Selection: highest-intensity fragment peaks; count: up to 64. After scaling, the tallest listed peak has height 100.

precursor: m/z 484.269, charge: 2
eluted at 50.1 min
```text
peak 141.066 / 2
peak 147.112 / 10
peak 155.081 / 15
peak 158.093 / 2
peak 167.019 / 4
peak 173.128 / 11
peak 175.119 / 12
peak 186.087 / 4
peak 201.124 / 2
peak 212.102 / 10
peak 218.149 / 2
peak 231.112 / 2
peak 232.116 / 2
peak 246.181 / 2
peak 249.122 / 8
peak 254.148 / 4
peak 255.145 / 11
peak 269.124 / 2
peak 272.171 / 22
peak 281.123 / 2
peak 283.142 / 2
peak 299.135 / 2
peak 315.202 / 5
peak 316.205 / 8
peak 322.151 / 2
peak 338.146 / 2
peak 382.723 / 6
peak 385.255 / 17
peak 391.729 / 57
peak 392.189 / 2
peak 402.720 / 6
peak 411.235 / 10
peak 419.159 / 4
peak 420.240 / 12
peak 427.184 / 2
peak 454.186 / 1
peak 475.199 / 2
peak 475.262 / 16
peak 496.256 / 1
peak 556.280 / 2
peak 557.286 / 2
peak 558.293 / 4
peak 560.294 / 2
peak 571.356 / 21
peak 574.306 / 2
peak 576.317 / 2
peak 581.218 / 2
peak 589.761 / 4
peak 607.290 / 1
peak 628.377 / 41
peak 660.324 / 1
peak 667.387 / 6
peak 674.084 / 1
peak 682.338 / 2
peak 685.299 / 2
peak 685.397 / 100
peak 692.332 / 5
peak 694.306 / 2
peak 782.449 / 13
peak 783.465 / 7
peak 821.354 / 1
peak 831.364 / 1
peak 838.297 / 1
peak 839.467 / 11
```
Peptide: GAGPGGSVLPR
ID confidence: almost certain, 99%
Competing matches: nothing close
Modified residues: none | Elemental formula: C41H70N14O13 | Calculated monoisotopic mass: 966.5247 Da | Intensity explained: 75% | Cleavages seen: 8 of 10 | Neutral mass: 966.523 Da
Fragment assignments: 175.12 (y_1); 272.17 (y_2); 385.26 (y_3); 571.36 (y_5); 628.38 (y_6); 685.40 (y_7); 782.45 (y_8); 391.73 (y_8^2); 839.47 (y_9); 420.24 (y_9^2); 186.09 (b_3); 283.14 (b_4); 255.15 (y_2-NH3); 667.39 (y_7-H2O); 382.72 (y_8-H2O^2); 411.24 (y_9-H2O^2); 322.15 (b_5-H2O); 158.09 (a_3); 475.26 (precursor-H2O^2); 155.08 (internal GP); 212.10 (internal GPG); 269.12 (internal GPGG); 299.14 (internal PGGS)

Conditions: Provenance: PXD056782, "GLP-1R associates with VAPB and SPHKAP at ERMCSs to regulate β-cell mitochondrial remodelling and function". The sample under study is from Rattus norvegicus. Experimental condition: material: beta cell line (insulinoma cells); extract: anti-FLAG co-immunoprecipitate, on-bead tryptic digest. Enzymatic digestion was performed using trypsin. How were the spectra acquired? On Q Exactive, using HCD.